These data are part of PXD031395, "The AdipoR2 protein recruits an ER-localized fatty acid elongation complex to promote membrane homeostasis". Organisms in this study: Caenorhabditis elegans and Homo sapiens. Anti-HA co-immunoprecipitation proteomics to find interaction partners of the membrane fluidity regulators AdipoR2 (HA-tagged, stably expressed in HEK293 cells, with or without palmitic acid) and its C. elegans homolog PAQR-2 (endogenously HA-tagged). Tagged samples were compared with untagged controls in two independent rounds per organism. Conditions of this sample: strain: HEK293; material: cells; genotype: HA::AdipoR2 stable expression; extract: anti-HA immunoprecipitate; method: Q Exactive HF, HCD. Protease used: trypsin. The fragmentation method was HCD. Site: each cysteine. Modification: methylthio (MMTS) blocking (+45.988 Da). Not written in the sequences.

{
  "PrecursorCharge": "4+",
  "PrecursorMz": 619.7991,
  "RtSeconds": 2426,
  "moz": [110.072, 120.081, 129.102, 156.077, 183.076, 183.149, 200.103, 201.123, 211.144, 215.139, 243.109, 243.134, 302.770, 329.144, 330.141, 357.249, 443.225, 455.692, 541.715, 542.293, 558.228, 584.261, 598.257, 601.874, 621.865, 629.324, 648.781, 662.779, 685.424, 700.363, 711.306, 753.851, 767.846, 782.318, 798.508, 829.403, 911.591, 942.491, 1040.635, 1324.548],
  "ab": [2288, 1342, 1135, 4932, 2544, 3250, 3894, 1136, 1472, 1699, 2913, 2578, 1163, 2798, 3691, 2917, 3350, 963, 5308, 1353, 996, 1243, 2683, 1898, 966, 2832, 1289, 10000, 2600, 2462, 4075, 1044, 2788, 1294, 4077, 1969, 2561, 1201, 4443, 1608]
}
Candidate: RGDNDSHQGDLEPILEASVLSSH
Conf.: confident, 99%
Other candidates: none
Mods: none
Formula: C102H162N32O40
Calculated mass: 2475.1626 Da
Share of listed intensity explained: 65%
Bond coverage: 16 of 22
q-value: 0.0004
Source protein: Adiponectin receptor protein 2 (ADIPOR2, Q86V24)
Residues: 32-54
Cleavage: one end was not made by the enzyme
Marked peaks: 110.07 (imm H), 156.08 (y1), 183.15 (internal-PI-28), 201.12 (internal-LS), 211.14 (internal-PI), 215.14 (internal-LE-28), 243.11 (y2), 243.13 (internal-LE), 330.14 (y3), 443.23 (y4), 455.69 (b8(2+)), 541.72 (b10(2+)), 542.29 (y5), 558.23 (b5), 598.26 (b11(2+)), 629.32 (y6), 662.78 (b12(2+)), 700.36 (y7), 711.31 (b13(2+)), 767.85 (b14(2+)), 782.32 (b7), 829.40 (y8), 942.49 (y9), 1324.55 (b12)